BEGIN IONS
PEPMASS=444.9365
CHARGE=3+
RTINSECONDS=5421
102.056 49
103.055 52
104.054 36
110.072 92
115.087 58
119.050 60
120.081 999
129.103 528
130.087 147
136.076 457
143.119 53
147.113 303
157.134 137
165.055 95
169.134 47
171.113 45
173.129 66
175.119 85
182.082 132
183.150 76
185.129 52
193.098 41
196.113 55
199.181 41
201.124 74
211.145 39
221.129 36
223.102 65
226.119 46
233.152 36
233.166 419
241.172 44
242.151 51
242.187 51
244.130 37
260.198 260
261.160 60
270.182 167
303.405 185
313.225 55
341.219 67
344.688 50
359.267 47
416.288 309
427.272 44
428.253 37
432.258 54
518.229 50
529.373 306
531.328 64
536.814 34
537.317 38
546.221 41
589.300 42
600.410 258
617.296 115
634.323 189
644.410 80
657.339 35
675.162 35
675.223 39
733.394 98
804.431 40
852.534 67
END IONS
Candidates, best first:
1. VKEYNVAIGVLK (confidence 0.99)
Modified residues: none
Elemental formula: C62H105N15O17
Monoisotopic mass: 1331.7813 Da
Matched intensity: 47%
Bonds covered: 7 of 11
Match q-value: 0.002
Protein's organism: Drosophila melanogaster
Observed mass: 1331.788 Da
Specificity: one end was not made by the enzyme
Residues the ladder does not order: V1-N5
Interpreted peaks: E immonium 102.056, y1-H2O 129.103, y1-NH3 130.087, Y immonium 136.076, y1 147.113, b2-NH3 211.145, AIG internal 242.151, y2-H2O 242.187, y2 260.198, IGV internal 270.182, VAIG internal 341.219, y3 359.267, y4 416.288, y5 529.373, y6 600.410, b5-NH3 617.296, b5 634.323, b6 733.394, b7 804.431

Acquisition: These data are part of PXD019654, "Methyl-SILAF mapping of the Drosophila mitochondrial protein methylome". The sample was taken from Drosophila melanogaster. Protein cleavage by trypsin. Fragmentation was done with HCD.